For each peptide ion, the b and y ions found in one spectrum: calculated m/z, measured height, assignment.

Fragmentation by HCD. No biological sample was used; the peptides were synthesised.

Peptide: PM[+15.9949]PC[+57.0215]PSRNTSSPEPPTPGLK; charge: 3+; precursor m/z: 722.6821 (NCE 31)
147.113 [2] y1
159.113 [3] y3++
245.095 [45] b2
355.216 [5] y7++
414.271 [15] y4
468.263 [4] y9++
502.179 [2] b4
612.372 [1] y6
616.263 [2] b11++
709.424 [22] y7
729.311 [3] b13++
832.934 [13] y16++
876.888 [2] b16++
912.949 [3] y17++
935.520 [6] y9
961.475 [100] y18++
1022.552 [2] y10
1034.993 [3] y19++
1231.519 [1] b11

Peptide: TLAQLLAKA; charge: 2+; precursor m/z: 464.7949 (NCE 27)
215.139 [61] b2
218.150 [13] y2
286.176 [9] b3
289.187 [13] y3
322.211 [2] y6++
357.729 [4] y7++
402.271 [12] y4
414.235 [3] b4
414.271 [2] y8++
420.271 [2] b8++
515.355 [16] y5
527.319 [4] b5
640.403 [2] b6
643.414 [15] y6
711.440 [2] b7
714.451 [100] y7
827.535 [4] y8

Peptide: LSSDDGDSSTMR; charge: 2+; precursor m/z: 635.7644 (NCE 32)
175.119 [14] y1
201.123 [46] b2
306.159 [7] y2
403.182 [5] b4
407.207 [11] y3
434.677 [1] y8++
492.190 [1] y9++
494.239 [19] y4
518.209 [4] b5
535.706 [4] y10++
579.222 [3] y11++
581.271 [71] y5
690.258 [1] b7
696.298 [21] y6
753.320 [81] y7
868.346 [66] y8
965.369 [4] b10
983.373 [45] y9
1070.406 [100] y10
1157.438 [67] y11

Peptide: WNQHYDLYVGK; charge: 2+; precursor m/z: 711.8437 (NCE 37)
147.113 [27] y1
204.134 [100] y2
301.130 [24] b2
303.203 [34] y3
422.672 [3] b6++
429.188 [10] b3
466.266 [11] y4
497.753 [5] y8++
566.247 [9] b4
579.350 [9] y5
610.280 [2] b9++
618.804 [2] y10++
694.377 [10] y6
729.310 [7] b5
844.337 [19] b6
857.440 [10] y7
957.421 [22] b7
994.499 [10] y8
1120.485 [8] b8
1219.553 [1] b9

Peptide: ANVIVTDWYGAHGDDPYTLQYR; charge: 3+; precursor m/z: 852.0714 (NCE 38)
175.119 [12] y1
186.087 [100] b2
285.156 [47] b3
338.182 [5] y2
398.240 [5] b4
466.241 [6] y3
579.325 [5] y4
680.373 [5] y5
682.815 [11] y11++
746.844 [2] y13++
828.376 [4] y14++
843.436 [3] y6
921.416 [3] y15++
940.489 [79] y7
1029.453 [4] y17++
1055.516 [12] y8
1135.529 [2] y19++
1170.543 [4] y9
1227.564 [20] y10
1364.623 [9] y11
1435.660 [3] y12
1492.682 [9] y13
1655.745 [2] y14

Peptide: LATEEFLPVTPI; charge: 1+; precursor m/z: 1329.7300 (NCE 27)
229.155 [13] y2
330.202 [11] y3
415.219 [3] b4
526.324 [100] y5
544.261 [6] b5
639.408 [14] y6
691.330 [57] b6
804.414 [67] b7
901.467 [5] b8
1000.535 [20] b9
1101.583 [40] b10

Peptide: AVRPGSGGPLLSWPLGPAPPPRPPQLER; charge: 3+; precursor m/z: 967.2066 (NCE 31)
171.113 [15] b2
175.119 [100] y1
327.214 [97] b3
503.296 [6] b11++
546.812 [12] b12++
593.838 [57] y10++
639.851 [8] b13++
677.883 [25] y12++
682.363 [11] b8
706.394 [25] y13++
739.410 [39] y6
811.462 [34] y15++
892.500 [11] b10
904.502 [17] y16++
948.018 [14] y17++
1005.584 [14] b11
1092.616 [26] b12
1166.650 [10] y22++
1186.669 [12] y10
1278.695 [47] b13
1287.203 [94] y25++
1354.759 [9] y12
1363.250 [36] b27++
1545.854 [13] b16
1713.943 [13] b18

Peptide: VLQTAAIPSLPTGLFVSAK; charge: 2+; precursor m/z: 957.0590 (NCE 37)
147.113 [9] y1
213.160 [29] b2
218.150 [8] y2
305.182 [30] y3
341.218 [57] b3
404.250 [21] y4
442.266 [8] b4
460.266 [2] y9++
513.303 [17] b5
551.319 [50] y5
584.340 [30] b6
664.403 [11] y6
665.392 [6] y13++
697.424 [3] b7
721.424 [21] y7
822.472 [5] y8
919.525 [87] y9
1032.609 [17] y10
1119.641 [6] y11
1216.694 [100] y12
1329.778 [7] y13
1400.815 [6] y14
1471.852 [2] y15

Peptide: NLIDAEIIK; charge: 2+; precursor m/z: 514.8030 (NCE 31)
147.113 [9] y1
228.134 [38] b2
260.197 [14] y2
341.218 [12] b3
373.281 [10] y3
456.245 [1] b4
502.324 [5] y4
573.361 [21] y5
688.388 [71] y6
801.472 [100] y7
914.556 [3] y8

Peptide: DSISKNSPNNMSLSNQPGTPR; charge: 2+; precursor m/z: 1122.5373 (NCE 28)
175.119 [7] y1
272.172 [37] y2
316.150 [10] b3
373.219 [7] y3
403.182 [24] b4
430.241 [9] y4
527.294 [100] y5
531.277 [7] b5
645.320 [38] b6
655.352 [17] y6
732.352 [46] b7
769.395 [13] y7
856.427 [41] y8
921.450 [40] y17++
943.448 [5] b9
964.966 [58] y18++
969.511 [15] y9
1021.508 [19] y19++
1056.543 [53] y10
1065.024 [55] y20++
1187.584 [17] y11
1188.531 [8] b11
1301.627 [5] y12
1512.722 [20] y14
1599.754 [7] y15